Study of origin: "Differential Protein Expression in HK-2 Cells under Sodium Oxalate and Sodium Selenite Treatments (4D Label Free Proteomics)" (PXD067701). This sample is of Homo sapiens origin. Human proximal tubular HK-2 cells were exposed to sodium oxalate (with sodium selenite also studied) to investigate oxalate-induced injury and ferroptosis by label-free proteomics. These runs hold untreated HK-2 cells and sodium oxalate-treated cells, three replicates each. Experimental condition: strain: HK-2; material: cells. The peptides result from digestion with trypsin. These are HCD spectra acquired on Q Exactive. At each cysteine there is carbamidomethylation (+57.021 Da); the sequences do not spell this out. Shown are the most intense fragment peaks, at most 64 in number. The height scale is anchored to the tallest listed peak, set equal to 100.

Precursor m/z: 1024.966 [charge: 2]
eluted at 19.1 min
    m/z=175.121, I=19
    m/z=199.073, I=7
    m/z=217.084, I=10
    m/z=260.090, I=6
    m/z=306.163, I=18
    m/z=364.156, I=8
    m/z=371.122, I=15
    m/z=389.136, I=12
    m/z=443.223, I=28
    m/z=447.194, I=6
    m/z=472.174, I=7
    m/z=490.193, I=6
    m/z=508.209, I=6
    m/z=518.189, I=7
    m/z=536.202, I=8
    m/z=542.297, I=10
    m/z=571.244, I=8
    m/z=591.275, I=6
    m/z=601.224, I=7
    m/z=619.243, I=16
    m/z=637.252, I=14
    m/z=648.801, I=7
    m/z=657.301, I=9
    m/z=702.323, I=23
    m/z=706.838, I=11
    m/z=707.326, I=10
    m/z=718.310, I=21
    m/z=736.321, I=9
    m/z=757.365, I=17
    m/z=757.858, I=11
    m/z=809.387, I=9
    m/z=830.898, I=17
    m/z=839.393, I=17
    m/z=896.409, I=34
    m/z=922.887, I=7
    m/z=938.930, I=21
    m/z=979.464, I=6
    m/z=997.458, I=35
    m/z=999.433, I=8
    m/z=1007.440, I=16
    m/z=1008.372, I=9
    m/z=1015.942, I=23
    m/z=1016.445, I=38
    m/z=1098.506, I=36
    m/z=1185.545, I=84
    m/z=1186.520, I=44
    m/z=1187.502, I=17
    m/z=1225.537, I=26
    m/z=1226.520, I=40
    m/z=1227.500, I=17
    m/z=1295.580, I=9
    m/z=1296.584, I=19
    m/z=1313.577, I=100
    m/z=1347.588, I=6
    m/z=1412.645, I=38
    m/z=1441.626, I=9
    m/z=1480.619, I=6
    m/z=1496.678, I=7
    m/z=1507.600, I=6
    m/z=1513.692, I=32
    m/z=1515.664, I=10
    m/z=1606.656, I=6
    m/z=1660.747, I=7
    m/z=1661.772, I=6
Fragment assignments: 175.121: y1 +R, 306.163: y2 +M, 443.223: y3 +H, 542.297: y4 +V, 702.323: y5 +C, 839.393: y6 +H, 896.409: y7 +G, 997.458: y8 +T, 1098.506: y9 +T, 1185.545: y10 +S, 1313.577: y11 +Q, 657.301: y11++, 1412.645: y12 +V, 706.838: y12++, 1513.692: y13 +T, 757.365: y13++, 1660.747: y14 +F, 830.898: y14++, 938.930: y16++ +SE, 260.090: b3 +GDS, 389.136: b4 +E, 536.202: b5 +F, 637.252: b6 +T, 736.321: b7 +V, 1347.588: b13, 1507.600: b14 +C, 1295.580: y11-H2O, 1296.584: y11-NH3, 1496.678: y13-NH3, 371.122: b4-H2O, 518.189: b5-H2O, 619.243: b6-H2O, 718.310: b7-H2O, 508.209: a5, 1015.942: prec-H2O++, 1016.445: prec-NH3++, 199.073: SE-H2O internal, 217.084: SE internal, 364.156: SEF internal
Rank 1: GDSEFTVQSTTGHCVHMR
Assignment confidence: very strong, 99%
Also possible: none in contention
PTMs: only the fixed ones | Theoretical neutral mass: 2047.8840 Da | Bond coverage: 16 of 17 | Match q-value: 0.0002 | Species: Homo sapiens